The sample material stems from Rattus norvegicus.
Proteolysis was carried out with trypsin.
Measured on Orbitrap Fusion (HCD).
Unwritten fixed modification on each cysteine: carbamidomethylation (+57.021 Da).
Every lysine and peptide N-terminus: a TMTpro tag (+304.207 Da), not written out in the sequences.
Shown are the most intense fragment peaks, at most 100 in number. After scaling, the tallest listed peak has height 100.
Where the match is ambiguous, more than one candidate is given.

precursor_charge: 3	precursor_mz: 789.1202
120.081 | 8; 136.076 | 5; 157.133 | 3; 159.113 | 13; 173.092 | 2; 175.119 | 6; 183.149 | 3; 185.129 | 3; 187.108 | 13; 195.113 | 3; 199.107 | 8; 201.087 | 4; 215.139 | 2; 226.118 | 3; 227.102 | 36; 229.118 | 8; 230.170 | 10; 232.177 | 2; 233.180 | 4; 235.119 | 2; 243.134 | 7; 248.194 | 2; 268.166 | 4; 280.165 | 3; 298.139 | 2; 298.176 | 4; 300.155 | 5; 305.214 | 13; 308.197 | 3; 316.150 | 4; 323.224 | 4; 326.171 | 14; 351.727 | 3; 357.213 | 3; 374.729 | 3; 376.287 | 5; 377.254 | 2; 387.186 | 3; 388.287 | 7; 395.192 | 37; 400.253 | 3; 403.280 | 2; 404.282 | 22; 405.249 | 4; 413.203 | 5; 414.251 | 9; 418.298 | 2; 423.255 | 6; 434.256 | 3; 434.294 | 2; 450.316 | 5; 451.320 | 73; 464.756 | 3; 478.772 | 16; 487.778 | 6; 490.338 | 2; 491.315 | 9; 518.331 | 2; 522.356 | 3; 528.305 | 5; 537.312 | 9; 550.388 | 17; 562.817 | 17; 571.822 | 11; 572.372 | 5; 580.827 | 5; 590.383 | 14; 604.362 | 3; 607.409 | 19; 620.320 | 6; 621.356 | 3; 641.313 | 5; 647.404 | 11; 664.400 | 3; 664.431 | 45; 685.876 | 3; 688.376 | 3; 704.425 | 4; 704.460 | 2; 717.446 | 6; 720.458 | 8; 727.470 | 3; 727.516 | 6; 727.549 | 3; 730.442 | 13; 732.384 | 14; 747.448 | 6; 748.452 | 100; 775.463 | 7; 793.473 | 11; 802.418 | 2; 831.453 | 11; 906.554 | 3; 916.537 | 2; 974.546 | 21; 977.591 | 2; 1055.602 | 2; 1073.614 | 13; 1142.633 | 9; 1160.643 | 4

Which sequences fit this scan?
VSVGTPEVSVEALEGGVK [almost certain]

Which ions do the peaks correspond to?
748.45  b5
451.32  y1
664.43  y4
227.10  int(PE)
404.28  b1
974.55  b7
607.41  y3
550.39  y2
590.38  b3
326.17  int(PEV)
730.44  b5-H2O
187.11  int(SV)
1073.61  b8
305.21  tag ion
159.11  int(SV-CO)
793.47  y5
647.40  b4
1142.63  b9-H2O
491.32  b2
229.12  int(EV)
199.11  int(TP)
720.46  a5
243.13  int(LE)
775.46  y5-H2O
300.16  int(VEA)
376.29  a1
572.37  b3-H2O
413.20  int(PEVS)
641.31  int(PEVSVE)
1160.64  b9
201.09  int(EA)
316.15  int(EVS)
157.13  int(AL-CO)
906.55  y6
387.19  int(SVEA)
185.13  int(AL)
215.14  int(LE-CO)
977.59  y7
173.09  int(EA-CO)
1055.60  b8-H2O
298.14  int(EVS-H2O)
434.29  y1-NH3

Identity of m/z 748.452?
m/z 748.452 = b5; the first 5 residues (VSVGT), charge 1+.

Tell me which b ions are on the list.
b1, b2, b3, b4, b5, b7, b8 and b9.